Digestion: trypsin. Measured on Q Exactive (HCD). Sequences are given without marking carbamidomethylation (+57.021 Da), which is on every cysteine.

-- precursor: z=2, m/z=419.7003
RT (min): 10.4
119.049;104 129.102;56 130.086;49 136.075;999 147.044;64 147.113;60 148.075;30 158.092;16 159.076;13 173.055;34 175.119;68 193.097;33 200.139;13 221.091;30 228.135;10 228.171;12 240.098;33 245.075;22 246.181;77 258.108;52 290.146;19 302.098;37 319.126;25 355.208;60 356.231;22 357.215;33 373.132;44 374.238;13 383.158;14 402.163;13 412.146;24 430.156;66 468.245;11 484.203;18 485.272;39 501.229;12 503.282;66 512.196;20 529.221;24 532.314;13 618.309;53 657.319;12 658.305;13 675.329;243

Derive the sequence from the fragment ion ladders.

Precursor (2+) at m/z 419.7003: neutral mass 837.386 Da.

With water plus a proton (19.018) as the starting point, the y ladder from the C-terminus reads:
y1 147.113: +128.095 = K
y2 246.181: +99.068 = V
y3 374.238: +128.057 = Q
y4 503.282: +129.044 = E
y5 618.309: +115.027 = D
y6 675.329: +57.020 = G
Spacing between the final y ion and MH+: 163.06 = Y

The sequence assigned to this spectrum is YGDEQVK, and its computed mass is 837.387 Da.

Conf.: very high, 99%
Peak annotations: y1-H2O = 129.102; y1-NH3 = 130.086; imm(Y) = 136.075; y1 = 147.113; internal GD = 173.055; a2 = 193.097; internal QV-CO = 200.139; b2 = 221.091; internal QV = 228.135; y2-H2O = 228.171; internal EQ-H2O = 240.098; internal DE = 245.075; y2 = 246.181; internal EQ = 258.108; internal GDE = 302.098; y3-H2O = 356.231; y3-NH3 = 357.215; internal DEQ = 373.132; y3 = 374.238; internal GDEQ = 430.156; y4-H2O = 485.272; y4 = 503.282; y5 = 618.309; y6-H2O = 657.319; y6-NH3 = 658.305; y6 = 675.329